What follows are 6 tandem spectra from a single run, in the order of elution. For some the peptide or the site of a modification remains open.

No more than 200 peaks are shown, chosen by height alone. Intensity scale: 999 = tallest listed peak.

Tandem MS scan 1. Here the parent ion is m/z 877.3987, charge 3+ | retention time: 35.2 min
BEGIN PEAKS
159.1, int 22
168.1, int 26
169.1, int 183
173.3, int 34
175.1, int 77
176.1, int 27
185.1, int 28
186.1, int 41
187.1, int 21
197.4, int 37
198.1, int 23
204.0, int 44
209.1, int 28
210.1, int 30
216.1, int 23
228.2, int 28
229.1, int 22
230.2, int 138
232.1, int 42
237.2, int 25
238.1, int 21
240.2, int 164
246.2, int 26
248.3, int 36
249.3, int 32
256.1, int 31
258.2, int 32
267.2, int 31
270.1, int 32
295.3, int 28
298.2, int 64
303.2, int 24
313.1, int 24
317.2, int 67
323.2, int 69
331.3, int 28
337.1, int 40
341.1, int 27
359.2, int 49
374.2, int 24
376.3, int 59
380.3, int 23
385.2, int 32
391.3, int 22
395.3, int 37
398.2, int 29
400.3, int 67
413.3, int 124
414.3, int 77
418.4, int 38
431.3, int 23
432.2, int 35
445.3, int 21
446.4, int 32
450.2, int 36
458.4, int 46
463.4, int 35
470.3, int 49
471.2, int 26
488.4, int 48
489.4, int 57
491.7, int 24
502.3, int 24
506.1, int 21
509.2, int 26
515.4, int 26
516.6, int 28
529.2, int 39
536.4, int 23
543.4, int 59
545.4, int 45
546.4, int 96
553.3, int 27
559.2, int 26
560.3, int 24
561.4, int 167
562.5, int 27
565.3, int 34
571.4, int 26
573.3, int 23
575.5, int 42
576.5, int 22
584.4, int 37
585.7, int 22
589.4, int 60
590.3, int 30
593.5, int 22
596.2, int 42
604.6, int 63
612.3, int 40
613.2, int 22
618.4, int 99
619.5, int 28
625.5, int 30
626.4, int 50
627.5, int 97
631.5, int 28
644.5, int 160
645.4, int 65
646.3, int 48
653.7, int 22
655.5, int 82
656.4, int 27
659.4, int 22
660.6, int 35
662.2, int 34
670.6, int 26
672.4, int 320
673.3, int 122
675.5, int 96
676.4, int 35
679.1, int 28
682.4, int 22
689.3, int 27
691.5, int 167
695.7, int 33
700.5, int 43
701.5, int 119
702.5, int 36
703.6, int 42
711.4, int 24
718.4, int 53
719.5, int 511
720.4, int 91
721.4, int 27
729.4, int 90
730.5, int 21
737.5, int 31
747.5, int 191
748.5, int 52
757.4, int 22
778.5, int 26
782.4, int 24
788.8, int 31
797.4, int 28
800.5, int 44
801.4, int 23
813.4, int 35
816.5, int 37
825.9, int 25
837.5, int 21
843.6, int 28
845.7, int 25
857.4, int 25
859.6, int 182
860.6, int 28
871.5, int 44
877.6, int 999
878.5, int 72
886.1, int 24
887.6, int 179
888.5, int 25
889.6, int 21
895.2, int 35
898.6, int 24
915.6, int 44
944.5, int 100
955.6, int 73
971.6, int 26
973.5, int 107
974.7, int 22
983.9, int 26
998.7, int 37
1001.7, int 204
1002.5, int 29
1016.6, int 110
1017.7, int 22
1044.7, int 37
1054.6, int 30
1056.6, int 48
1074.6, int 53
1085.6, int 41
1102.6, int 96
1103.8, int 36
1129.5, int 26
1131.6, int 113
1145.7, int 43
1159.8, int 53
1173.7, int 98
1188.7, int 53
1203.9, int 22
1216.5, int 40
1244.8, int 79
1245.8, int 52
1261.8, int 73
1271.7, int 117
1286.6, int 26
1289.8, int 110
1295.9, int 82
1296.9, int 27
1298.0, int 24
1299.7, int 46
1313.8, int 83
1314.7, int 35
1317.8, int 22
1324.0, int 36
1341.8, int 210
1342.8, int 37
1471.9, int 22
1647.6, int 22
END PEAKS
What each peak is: y1 = 175.1 | y2 = 232.1 | b1 = 317.2 | a2 = 418.4 | b2 = 446.4 | b3 = 561.4 | b3 M+1 = 562.5 | y5 = 575.5 | b4 = 618.4 | b4 M+1 = 619.5 | y6 = 672.4 | y6 M+1 = 673.3 | a5 = 691.5 | b5-H2O = 701.5 | b5-H2O M+1 = 702.5 | b5 = 719.5 | b5 M+1 = 720.4 | b13²⁺ = 729.4 | y7 = 800.5 | y7 M+1 = 801.4 | b6 = 816.5 | a7 = 859.6 | precursor-H2O³⁺ = 871.5 | y8 or b7 = 887.6 | y9 = 944.5 | y10 = 1001.7 | y10 M+1 = 1002.5 | b8 = 1016.6 | b8 M+1 = 1017.7 | y11-NH3 = 1085.6 | y11 = 1102.6 | y11 M+1 = 1103.8 | b9 = 1131.6 | y12 = 1173.7 | b10 = 1188.7 | y13 = 1244.8 | y13 M+1 = 1245.8 | b11-H2O = 1271.7 | b11 = 1289.8 | y14 = 1341.8 | y14 M+1 = 1342.8
Suggested sequence: (tmt)-SEDGTPAEDGTPAATGGSQPPS(fo)MGR (long shot, 35%) or (tmt)-SEDGTPAEDGTPAATGGS(fo)QPPSMGR (long shot, 25%) or (tmt)-SEDGTPAEDGTPAAT(fo)GGSQPPSMGR (long shot, 10%)
Too few site-determining ions to place the modification firmly.

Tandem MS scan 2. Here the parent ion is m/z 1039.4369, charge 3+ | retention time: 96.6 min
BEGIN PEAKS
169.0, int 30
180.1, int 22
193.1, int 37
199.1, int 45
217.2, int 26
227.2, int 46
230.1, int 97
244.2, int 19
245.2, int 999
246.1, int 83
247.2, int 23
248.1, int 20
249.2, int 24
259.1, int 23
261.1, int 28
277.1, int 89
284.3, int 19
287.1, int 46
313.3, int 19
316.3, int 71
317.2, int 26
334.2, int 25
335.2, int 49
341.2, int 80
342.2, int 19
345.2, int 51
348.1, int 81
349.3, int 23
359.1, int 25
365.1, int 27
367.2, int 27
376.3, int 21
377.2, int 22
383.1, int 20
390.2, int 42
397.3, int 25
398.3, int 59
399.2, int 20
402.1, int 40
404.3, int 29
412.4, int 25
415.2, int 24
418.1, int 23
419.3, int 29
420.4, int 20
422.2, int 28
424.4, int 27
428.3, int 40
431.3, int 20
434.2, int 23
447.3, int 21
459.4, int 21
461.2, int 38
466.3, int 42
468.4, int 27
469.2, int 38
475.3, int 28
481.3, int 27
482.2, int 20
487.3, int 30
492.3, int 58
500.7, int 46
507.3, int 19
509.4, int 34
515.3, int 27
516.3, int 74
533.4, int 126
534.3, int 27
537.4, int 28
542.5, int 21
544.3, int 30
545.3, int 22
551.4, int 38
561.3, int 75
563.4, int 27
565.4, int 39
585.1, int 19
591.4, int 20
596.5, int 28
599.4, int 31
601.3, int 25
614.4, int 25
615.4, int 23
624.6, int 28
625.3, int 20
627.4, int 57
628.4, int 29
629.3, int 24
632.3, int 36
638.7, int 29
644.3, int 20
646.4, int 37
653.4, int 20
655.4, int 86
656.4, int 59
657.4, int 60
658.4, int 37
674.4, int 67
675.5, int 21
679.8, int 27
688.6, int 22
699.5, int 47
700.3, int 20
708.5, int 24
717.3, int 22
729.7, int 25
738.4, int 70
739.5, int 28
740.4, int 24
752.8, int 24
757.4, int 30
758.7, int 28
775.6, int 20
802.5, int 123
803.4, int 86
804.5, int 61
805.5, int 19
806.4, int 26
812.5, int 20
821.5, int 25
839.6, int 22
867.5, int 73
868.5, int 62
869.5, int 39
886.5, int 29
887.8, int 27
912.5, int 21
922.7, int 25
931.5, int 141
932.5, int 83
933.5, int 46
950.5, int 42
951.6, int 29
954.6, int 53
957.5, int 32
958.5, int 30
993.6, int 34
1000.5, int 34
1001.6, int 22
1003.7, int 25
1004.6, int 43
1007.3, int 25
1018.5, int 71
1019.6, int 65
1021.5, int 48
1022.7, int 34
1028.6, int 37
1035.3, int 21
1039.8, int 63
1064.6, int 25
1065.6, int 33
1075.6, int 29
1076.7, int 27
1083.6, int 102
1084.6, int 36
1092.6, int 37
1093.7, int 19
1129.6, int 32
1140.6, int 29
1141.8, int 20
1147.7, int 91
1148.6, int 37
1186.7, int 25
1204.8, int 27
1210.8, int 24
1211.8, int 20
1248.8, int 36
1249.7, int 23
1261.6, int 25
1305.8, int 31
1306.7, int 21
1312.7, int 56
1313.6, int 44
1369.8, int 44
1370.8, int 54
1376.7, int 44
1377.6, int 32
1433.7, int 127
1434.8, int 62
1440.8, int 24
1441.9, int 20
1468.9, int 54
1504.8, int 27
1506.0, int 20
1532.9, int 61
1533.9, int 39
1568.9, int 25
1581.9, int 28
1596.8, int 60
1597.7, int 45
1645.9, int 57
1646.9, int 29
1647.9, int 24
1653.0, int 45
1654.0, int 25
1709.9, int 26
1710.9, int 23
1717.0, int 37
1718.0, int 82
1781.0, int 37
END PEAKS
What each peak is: y2 = 245.2 | y3 = 316.3 | y5 = 516.3 | b4 = 802.5 | b5 = 931.5 | b5 M+1 = 932.5 | b6 = 1018.5 | b7 = 1147.7 | b7 M+1 = 1148.6 | b9 = 1261.6 | b10 = 1376.7 | b10 M+1 = 1377.6 | b11 = 1433.7 | b11 M+1 = 1434.8 | b12 = 1596.8 | b12 M+1 = 1597.7 | b13 = 1709.9 | b13 M+1 = 1710.9
Suggested sequence: (tmt)-DM(diox)YMESEGGDGYLAPENGYLM(ox)EAAPE (long shot, 25%) or (tmt)-DMYM(diox)ESEGGDGYLAPENGYLM(ox)EAAPE (long shot, 10%)
Too few site-determining ions to place the modification firmly.

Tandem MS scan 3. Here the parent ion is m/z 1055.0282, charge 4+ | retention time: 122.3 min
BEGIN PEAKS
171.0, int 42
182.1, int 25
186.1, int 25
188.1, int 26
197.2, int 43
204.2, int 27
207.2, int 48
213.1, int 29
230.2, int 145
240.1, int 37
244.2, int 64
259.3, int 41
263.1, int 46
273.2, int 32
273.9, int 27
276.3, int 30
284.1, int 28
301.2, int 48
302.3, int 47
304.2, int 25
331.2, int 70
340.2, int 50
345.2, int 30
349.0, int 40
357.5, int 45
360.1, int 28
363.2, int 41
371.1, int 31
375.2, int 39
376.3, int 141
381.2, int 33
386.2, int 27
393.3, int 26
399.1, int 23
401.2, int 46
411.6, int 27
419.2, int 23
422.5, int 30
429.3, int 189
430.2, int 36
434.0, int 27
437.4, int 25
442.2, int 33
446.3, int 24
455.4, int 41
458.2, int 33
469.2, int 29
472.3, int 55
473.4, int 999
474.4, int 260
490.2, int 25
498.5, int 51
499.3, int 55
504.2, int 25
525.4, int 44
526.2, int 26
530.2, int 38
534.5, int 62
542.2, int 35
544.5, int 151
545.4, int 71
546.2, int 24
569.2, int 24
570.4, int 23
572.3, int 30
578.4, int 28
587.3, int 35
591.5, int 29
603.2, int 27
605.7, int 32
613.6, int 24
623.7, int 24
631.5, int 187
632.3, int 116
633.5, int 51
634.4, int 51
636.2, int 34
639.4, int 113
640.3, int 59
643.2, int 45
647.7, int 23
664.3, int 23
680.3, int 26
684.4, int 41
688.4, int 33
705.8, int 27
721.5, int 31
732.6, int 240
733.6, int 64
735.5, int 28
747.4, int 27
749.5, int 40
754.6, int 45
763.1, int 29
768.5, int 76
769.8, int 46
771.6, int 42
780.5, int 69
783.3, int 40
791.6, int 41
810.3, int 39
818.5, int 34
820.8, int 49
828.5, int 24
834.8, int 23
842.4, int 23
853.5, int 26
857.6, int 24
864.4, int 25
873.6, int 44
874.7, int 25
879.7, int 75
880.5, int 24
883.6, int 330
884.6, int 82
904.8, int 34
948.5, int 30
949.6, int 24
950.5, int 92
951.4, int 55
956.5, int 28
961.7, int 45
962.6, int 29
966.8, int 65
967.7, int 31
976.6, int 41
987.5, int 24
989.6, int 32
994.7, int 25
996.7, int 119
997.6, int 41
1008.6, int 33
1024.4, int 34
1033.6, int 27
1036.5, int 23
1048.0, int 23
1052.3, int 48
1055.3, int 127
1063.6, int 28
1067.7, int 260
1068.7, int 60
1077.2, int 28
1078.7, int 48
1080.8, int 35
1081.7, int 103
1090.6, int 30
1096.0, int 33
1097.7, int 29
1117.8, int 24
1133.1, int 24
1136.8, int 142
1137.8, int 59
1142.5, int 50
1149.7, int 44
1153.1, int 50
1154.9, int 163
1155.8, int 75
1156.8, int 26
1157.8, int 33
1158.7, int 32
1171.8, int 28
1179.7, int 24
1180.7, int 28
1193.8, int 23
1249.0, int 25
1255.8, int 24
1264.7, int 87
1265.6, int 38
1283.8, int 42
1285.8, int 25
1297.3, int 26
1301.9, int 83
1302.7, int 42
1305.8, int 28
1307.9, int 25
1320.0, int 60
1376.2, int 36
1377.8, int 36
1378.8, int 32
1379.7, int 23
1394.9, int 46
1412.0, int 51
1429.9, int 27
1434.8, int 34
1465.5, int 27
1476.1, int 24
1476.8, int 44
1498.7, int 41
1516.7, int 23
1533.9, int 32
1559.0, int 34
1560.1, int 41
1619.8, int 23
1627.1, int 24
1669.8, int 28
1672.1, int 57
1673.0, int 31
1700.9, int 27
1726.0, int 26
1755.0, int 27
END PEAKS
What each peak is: y1 = 376.3 | b2 = 429.3 | b2 M+1 = 430.2 | y2 = 473.4 | y2 M+1 = 474.4 | y3 = 544.5 | y3 M+1 = 545.4 | y4 = 631.5 | b4 = 639.4 | b4 M+1 = 640.3 | y5 = 732.6 | y5 M+1 = 733.6 | b5 = 768.5 | y6 = 879.7 | y6 M+1 = 880.5 | b6 = 883.6 | b6 M+1 = 884.6 | b7 = 996.7 | b7 M+1 = 997.6 | b8 = 1067.7 | b8 M+1 = 1068.7 | y8 = 1081.7 | b9-H2O = 1136.8 | b9 = 1154.9 | b9 M+1 = 1155.8 | y23-H2O²⁺ = 1264.7 | b10 = 1301.9 | b10 M+1 = 1302.7 | b11 = 1429.9 | b12 = 1559.0 | b13 = 1672.1 | b13 M+1 = 1673.0
Suggested sequence: (tmt)-AQPLEDLASFQELSQTPGHTEELAN(deam)GAADSFTSAPK(tmt) (likely, 65%) or (tmt)-AQPLEDLASFQ(deam)ELSQTPGHTEELANGAADSFTSAPK(tmt) (long shot, 15%) or (tmt)-AQPLEDLASFQELSQ(deam)TPGHTEELANGAADSFTSAPK(tmt) (long shot, 10%)
Too few site-determining ions to place the modification firmly.
Protein's organism: Homo sapiens

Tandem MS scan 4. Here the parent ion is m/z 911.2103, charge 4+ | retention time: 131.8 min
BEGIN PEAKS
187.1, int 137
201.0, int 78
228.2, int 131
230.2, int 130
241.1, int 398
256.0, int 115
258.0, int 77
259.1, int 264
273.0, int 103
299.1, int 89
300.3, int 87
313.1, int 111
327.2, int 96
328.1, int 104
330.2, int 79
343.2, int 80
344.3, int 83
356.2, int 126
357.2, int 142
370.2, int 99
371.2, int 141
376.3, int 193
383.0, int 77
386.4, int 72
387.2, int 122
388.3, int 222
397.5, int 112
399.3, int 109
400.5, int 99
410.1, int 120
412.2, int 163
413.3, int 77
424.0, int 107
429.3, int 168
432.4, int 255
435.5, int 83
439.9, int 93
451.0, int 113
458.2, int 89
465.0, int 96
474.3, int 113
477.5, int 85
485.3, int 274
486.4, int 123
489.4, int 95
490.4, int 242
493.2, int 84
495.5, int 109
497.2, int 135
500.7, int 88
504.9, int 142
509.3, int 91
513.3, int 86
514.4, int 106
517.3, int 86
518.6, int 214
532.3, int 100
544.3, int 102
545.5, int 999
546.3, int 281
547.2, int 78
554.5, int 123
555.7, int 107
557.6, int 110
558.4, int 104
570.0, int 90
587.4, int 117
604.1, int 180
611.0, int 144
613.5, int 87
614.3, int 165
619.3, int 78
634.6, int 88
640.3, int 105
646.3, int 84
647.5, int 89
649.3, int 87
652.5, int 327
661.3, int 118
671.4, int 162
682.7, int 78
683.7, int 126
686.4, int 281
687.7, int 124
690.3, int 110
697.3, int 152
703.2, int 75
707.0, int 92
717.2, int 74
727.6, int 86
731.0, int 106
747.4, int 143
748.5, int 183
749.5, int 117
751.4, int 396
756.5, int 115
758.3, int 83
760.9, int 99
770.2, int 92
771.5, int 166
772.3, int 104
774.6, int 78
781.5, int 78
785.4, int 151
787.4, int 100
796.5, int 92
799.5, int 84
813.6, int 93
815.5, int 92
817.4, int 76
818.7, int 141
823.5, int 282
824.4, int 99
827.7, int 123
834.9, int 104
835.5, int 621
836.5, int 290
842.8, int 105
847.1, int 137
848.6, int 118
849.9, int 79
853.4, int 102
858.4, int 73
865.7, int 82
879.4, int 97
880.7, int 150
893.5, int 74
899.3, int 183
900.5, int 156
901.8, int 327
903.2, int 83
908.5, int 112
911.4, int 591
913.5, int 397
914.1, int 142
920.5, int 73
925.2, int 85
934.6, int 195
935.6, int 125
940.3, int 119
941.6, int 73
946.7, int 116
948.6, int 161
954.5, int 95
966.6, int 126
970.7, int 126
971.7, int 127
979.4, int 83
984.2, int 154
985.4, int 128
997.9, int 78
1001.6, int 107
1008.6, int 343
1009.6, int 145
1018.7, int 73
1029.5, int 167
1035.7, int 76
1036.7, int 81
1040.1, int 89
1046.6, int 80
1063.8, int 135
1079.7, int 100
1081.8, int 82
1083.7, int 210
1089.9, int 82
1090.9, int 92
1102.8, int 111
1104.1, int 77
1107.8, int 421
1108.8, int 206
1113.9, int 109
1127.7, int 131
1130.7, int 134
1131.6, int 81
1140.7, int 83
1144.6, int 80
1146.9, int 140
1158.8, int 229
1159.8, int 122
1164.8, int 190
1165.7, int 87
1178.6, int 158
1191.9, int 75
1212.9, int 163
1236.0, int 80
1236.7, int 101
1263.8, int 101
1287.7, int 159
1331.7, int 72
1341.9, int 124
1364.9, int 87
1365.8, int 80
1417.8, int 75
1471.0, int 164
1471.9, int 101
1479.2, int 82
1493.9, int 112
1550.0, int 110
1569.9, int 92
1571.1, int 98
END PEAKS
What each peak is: y1 = 376.3 | b2 = 388.3 | b3 = 489.4 | y2 = 490.4 | y3 = 619.3 | b4 = 652.5 | y4 = 748.5 | b5 = 751.4 | y5-H2O = 817.4 | y5 = 835.5 | y5 M+1 = 836.5 | y15²⁺ = 925.2 | y6 = 934.6 | y6 M+1 = 935.6 | b7 = 1008.6 | b7 M+1 = 1009.6 | y7 = 1035.7 | b17²⁺ = 1046.6 | b8 = 1107.8 | b8 M+1 = 1108.8 | y8 = 1164.8 | y8 M+1 = 1165.7 | y9 = 1263.8 | b11 = 1493.9
Suggested sequence: (tmt)-GTTYVEQVQEELGELGEASQVETVSEENK(tmt) via the M+1 peak (near certain, 99%)
Molecular formula: C149[13C]8H252N36[15N]2O60 | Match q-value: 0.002 | Protein's organism: Homo sapiens | Order taken from the database: G1-T2, E6-Q7, Q9-E11, L12-E14, L15-E17, A18-Q20

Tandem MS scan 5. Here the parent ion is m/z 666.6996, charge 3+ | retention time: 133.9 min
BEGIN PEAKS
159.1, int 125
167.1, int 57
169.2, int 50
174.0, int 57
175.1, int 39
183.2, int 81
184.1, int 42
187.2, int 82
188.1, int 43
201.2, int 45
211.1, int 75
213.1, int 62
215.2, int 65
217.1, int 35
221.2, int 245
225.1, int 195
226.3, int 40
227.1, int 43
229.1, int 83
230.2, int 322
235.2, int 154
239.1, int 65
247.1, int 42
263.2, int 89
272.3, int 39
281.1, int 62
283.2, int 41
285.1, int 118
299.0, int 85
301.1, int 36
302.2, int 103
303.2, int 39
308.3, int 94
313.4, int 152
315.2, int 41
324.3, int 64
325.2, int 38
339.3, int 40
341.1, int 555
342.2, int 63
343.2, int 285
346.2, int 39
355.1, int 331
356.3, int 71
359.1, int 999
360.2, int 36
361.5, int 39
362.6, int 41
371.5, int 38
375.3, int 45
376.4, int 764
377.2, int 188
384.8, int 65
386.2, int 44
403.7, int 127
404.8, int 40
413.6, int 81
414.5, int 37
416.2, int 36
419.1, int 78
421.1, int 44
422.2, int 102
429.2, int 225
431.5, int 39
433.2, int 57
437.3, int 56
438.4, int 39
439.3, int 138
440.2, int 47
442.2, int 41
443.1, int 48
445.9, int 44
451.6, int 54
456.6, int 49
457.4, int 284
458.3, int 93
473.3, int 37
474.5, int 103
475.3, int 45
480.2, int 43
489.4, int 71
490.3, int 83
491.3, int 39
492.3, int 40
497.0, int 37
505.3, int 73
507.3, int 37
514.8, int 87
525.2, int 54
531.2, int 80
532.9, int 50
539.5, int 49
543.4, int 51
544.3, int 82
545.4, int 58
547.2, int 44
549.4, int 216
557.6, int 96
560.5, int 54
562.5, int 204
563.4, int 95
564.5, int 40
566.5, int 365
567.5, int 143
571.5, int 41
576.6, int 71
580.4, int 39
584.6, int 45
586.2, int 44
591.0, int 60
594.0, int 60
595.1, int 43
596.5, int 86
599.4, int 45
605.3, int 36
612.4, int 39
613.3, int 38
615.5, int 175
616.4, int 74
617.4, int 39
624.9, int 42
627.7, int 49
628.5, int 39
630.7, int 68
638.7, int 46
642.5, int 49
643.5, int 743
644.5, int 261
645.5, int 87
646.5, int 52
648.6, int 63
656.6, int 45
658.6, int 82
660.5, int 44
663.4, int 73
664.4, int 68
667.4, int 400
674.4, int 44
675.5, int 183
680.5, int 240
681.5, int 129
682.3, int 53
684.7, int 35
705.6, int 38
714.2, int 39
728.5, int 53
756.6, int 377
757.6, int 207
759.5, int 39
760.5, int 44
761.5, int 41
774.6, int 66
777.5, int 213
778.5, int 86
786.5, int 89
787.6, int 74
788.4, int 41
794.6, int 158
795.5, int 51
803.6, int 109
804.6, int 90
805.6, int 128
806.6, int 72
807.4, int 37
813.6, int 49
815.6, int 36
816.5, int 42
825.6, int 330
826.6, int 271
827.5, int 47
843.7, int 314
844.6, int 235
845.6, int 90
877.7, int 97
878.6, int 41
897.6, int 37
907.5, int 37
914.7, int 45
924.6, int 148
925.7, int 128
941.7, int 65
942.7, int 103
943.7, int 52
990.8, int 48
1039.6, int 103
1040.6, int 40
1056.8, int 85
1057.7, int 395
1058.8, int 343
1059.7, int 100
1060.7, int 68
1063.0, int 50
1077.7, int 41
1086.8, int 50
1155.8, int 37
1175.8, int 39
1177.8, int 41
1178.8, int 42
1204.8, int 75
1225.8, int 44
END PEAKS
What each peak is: immonium W = 159.1 | y3²⁺ = 341.1 | y1 = 376.4 | y1 M+1 = 377.2 | b2 = 457.4 | b2 M+1 = 458.3 | y2-NH3 = 549.4 | y2 = 566.5 | y2 M+1 = 567.5 | a3 = 615.5 | b3 = 643.5 | b3 M+1 = 644.5 | y3 = 680.5 | y3 M+1 = 681.5 | b4 = 756.6 | b4 M+1 = 757.6 | y4-NH3 = 777.5 | y4-NH3 M+1 = 778.5 | y4 = 794.6 | y4 M+1 = 795.5 | b5-H2O = 825.6 | b5 = 843.7 | b6-H2O or y5-NH3 = 924.6 | y5 = 941.7 | b6 = 942.7 | b6 M+1 = 943.7 | y6-NH3 or b7-H2O = 1039.6 | b7 = 1057.7 | y7 = 1155.8 | b8 = 1204.8
Suggested sequence: (tmt)-LNWLSVDFNNW(kyn)K(tmt) (very likely, 85%)
Molecular formula: C88[13C]8H142N20[15N]2O24 | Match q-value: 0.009 | Protein's organism: Homo sapiens | Order taken from the database: L1-N2

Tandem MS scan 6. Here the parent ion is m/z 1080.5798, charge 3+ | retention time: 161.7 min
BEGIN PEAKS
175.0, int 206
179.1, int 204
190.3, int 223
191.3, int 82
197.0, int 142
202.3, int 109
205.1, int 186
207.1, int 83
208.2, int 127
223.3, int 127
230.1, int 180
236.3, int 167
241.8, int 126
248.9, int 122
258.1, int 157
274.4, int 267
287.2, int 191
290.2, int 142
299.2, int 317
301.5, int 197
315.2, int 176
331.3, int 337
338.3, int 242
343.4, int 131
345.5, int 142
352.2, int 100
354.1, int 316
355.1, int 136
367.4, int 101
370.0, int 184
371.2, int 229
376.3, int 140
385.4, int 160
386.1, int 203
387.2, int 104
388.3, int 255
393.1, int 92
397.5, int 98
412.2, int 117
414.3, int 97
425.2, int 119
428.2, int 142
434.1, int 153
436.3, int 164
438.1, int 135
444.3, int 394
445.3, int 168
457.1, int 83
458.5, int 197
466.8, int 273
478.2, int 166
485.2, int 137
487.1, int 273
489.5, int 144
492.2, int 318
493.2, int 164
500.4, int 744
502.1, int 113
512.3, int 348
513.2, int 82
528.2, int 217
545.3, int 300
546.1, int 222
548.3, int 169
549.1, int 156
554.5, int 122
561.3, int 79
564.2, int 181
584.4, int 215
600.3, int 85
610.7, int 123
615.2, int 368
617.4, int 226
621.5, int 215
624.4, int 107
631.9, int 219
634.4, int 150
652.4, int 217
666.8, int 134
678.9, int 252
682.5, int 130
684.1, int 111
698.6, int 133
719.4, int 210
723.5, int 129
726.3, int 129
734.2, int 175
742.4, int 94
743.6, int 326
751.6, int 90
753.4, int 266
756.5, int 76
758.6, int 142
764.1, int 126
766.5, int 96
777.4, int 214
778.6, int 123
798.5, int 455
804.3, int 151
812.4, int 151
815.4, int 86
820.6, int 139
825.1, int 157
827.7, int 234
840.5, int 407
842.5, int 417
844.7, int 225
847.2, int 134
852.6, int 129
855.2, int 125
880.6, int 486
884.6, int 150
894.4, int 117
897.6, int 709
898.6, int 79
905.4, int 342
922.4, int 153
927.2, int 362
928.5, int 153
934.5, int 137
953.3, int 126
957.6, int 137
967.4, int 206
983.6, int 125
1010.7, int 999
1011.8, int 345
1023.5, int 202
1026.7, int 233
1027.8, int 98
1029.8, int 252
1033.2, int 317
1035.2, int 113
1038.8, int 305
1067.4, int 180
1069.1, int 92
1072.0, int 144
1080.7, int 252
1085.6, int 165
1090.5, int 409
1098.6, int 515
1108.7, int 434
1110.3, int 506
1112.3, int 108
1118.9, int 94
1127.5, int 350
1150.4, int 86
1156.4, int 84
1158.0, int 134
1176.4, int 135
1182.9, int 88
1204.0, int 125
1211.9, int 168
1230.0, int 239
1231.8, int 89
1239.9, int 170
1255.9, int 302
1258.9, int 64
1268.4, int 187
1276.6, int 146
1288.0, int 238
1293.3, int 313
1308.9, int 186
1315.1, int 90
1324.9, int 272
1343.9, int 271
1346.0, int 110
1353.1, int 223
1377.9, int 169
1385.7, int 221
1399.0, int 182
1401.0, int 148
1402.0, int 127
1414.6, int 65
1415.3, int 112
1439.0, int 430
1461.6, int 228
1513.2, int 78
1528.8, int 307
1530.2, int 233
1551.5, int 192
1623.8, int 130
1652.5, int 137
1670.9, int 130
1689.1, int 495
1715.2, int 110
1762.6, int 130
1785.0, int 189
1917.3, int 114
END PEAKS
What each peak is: y1 = 175.0 | y2 = 274.4 | b2 = 444.3 | y4 = 500.4 | y11²⁺ or y5 = 615.2 | y6 = 743.6 | b6 = 798.5 | y7 = 842.5 | b7 = 897.6 | b7 M+1 = 898.6 | b8 = 1010.7 | b8 M+1 = 1011.8 | b11 = 1324.9 | y12 = 1343.9 | y14 = 1528.8 | y15 = 1689.1
Suggested sequence: (tmt)-DVPSLGVLQEGLLC(cam)QGDSLGEVQDLLVR via the M+1 peak (near certain, 99%)
Molecular formula: C137[13C]4H237N36[15N]O47S | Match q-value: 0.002 | Protein's organism: Homo sapiens | Order taken from the database: D1-V2, P3-G6, Q9-G11, Q15-G16, D17-E21, Q23-D24

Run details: The specimen is from Homo sapiens. Digestion was done with trypsin. MS2 spectra: HCD, acquired on Orbitrap Fusion. Low-resolution MS/MS; allow 0.5 m/z on fragment masses.